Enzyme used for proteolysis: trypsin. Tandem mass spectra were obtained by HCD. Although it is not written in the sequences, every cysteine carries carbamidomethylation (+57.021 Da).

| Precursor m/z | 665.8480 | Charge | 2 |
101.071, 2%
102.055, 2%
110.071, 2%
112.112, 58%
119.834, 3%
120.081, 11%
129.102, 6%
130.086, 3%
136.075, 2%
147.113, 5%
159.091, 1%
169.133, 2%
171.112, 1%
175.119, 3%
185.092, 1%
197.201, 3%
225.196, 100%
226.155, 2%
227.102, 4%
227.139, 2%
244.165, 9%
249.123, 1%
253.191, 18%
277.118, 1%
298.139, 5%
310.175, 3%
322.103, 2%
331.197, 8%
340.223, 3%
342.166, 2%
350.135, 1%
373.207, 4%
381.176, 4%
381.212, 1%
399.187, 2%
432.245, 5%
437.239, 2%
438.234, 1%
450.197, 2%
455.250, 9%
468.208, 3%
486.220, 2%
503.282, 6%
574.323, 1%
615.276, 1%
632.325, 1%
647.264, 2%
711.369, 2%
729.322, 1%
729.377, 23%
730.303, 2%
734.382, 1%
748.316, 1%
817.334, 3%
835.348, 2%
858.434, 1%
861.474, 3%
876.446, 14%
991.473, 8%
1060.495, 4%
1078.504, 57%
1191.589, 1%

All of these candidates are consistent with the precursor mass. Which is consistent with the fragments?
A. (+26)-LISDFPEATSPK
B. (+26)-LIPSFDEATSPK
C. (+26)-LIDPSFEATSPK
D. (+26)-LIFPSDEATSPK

Result: A, (+26)-LISDFPEATSPK.

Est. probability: 0.85
Ions assigned: immonium E (102.06) | a1 (112.11) | immonium F (120.08) | y1-18 (129.10) | y1-17 (130.09) | y1 (147.11) | internal-SP (185.09) | a2 (225.20) | y2-18 (226.16) | internal-PE (227.10) | y2-17 (227.14) | y2 (244.17) | b2 (253.19) | internal-PEA (298.14) | y3 (331.20) | b3 (340.22) | internal-SDF (350.14) | internal-PEAT (399.19) | y4 (432.25) | b4-18 (437.24) | b4 (455.25) | internal-PEATS (486.22) | y5 (503.28) | y6 (632.33) | y7-18 (711.37) | y7 (729.38) | y8-18 (858.43) | y8 (876.45) | y9 (991.47) | y10-18 (1060.50) | y10 (1078.50) | y11 (1191.59)